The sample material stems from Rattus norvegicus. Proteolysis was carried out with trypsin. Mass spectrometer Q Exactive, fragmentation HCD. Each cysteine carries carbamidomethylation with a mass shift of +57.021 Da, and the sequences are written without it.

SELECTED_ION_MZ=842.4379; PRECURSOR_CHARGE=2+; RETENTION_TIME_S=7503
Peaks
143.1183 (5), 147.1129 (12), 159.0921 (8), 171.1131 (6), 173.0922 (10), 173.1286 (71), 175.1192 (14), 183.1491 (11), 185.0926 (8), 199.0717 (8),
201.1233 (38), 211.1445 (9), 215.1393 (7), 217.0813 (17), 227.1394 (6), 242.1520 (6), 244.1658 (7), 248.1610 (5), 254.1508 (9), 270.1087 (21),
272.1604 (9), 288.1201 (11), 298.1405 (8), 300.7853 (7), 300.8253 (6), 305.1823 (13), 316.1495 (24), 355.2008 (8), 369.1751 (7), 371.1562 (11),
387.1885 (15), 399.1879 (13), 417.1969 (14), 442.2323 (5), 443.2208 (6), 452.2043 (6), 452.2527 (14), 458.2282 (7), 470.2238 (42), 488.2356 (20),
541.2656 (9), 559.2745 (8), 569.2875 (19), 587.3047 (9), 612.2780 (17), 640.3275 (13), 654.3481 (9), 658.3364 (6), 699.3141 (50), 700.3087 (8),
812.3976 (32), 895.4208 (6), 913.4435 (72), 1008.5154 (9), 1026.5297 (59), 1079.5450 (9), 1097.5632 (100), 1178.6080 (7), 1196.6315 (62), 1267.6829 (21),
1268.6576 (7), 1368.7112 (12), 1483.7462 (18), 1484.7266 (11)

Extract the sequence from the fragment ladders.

Since the precursor at m/z 842.4379 has charge 2+, its neutral mass is 1682.861 Da.

y ladder as read from the C-terminus, with water plus a proton (19.018) as the base:
y1 147.1129: +128.0951 = K
y2 248.1610: +101.0481 = T
y3 305.1823: +57.0213 = G
y4 452.2527: +147.0704 = F
y5 612.2780: +160.0253 = C(+57.02)
y6 699.3141: +87.0361 = S
y7 812.3976: +113.0835 = L/I
y8 913.4435: +101.0459 = T
y9 1026.5297: +113.0862 = L/I
y10 1097.5632: +71.0335 = A
y11 1196.6315: +99.0683 = V
y12 1267.6829: +71.0514 = A
y13 1368.7112: +101.0283 = T
y14 1483.7462: +115.0350 = a mass that would fit D
Subtracting the last y ion from MH+: 200.12 = maybe L/I + S, or T + V; order not shown

b ladder, read from the N-terminal end, beginning with a proton (1.007):
b2 201.1233: +200.1160 = maybe L/I + S, or T + V; order not shown
b3 316.1495: +115.0262 = a mass that would fit D
b4 417.1969: +101.0474 = T
b5 488.2356: +71.0387 = A
b6 587.3047: +99.0691 = V
b7 658.3364: +71.0317 = A

Sequence with mass gaps: [gap 200.1160][gap 115.0262]TAVALTLSCFGTK. L = Leu or Ile.

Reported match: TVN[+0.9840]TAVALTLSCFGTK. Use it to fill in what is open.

200.1160: TV, 200.116 by calculation
115.0262: N[+0.9840], 115.027 by calculation
Total: 1682.855 Da calculated, 1682.861 Da from the precursor.

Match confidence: 99%
Ion assignments: {"internal AV-CO": 143.1183, "y1": 147.1129, "internal AV": 171.1131, "internal TA": 173.0922, "a2": 173.1286, "internal N[+0.9840]T-H2O": 199.0717, "b2": 201.1233, "internal LT": 215.1393, "internal N[+0.9840]T": 217.0813, "internal AVA": 242.1520, "y2": 248.1610, "internal TAV-H2O": 254.1508, "internal N[+0.9840]TA-H2O": 270.1087, "internal TAV": 272.1604, "internal N[+0.9840]TA": 288.1201, "b3-H2O": 298.1405, "y3": 305.1823, "b3": 316.1495, "internal VN[+0.9840]TA": 387.1885, "b4-H2O": 399.1879, "b4": 417.1969, "y4": 452.2527, "b5-H2O": 470.2238, "b5": 488.2356, "b6-H2O": 569.2875, "b6": 587.3047, "y5": 612.2780, "b7-H2O": 640.3275, "b7": 658.3364, "y6": 699.3141, "y7": 812.3976, "y8": 913.4435, "y9-H2O": 1008.5154, "y9": 1026.5297, "y10-H2O": 1079.5450, "y10": 1097.5632, "y11": 1196.6315, "y12": 1267.6829, "y13": 1368.7112, "y14": 1483.7462}